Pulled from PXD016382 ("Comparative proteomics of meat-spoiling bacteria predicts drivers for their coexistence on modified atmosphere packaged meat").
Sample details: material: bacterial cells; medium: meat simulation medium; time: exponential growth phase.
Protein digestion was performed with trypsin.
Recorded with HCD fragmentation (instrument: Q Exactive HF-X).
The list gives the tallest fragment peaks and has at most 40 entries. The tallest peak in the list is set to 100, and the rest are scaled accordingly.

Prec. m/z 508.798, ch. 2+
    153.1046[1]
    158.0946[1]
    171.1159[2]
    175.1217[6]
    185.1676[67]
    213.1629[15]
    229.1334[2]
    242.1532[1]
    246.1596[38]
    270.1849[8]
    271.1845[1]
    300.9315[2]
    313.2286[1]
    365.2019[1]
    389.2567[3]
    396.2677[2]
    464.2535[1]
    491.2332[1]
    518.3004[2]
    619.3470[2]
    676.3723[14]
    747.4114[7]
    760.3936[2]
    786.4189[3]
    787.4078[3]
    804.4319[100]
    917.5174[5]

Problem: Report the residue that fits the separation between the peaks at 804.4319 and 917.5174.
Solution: The gap amounts to 113.0855; the matching residue is leucine or isoleucine (L/I) at residue mass 113.0841.

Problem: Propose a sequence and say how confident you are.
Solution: VIGAGTETIR (confident)

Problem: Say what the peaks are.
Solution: y8 804.43 | a2 185.17 | b2 213.16 | y6 676.37 | b3 270.18 | y7 747.41 | y1 175.12 | y9 917.52 | y3 389.26 | y8-H2O 786.42 | y8-NH3 787.41 | y5 619.35 | IG internal 171.12 | y4 518.30 | y1-NH3 158.09 | y7-H2O^2 365.20 | IGA internal 242.15

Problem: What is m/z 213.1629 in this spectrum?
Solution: At m/z 213.1629 the ion is b2, which denotes the first 2 residues (VI), charge 1+.